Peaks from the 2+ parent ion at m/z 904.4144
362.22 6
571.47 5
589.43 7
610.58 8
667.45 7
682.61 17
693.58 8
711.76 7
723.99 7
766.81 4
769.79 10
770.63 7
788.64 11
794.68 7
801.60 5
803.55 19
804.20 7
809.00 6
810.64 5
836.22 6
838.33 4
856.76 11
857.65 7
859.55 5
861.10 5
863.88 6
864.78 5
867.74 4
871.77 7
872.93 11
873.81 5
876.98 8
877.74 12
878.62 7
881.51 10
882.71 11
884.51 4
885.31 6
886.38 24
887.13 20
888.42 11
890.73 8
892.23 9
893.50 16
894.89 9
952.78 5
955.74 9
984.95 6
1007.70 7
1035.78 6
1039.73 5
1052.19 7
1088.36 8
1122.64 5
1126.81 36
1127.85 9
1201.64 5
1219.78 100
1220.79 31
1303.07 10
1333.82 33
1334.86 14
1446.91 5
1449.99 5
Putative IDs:
#1 TMEINPDNSIM(ox)EELR (99%)
Formula: C73H122N20O29S2; Intensity explained: 40%; Cleavages seen: 7 of 14
Interpreted peaks: 362.22: b3, 571.47: b5-H2O, 589.43: b5, 610.58: y10++, 667.45: y11++, 693.58: y5, 723.99: y12++, 788.64: y13++ or y6-H2O, 801.60: b7, 893.50: y7, 1007.70: y8, 1122.64: y9, 1201.64: y10-H2O, 1219.78: y10, 1220.79: y10 13C, 1333.82: y11, 1334.86: y11 13C, 1446.91: y12

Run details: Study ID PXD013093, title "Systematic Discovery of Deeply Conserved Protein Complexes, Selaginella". The sample derives from Selaginella moellendorffii. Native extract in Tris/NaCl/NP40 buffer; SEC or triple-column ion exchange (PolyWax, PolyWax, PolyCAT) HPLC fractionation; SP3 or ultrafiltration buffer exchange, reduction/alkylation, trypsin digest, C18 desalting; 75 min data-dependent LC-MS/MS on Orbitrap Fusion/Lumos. Experimental condition: run type: fraction series; material: green tissue; extract: native protein extract, size exclusion chromatography; fraction: SEC fraction 05. Proteins were subjected to digestion with trypsin. The instrument was Orbitrap Fusion Lumos. Fragment m/z values are accurate only to about 0.5.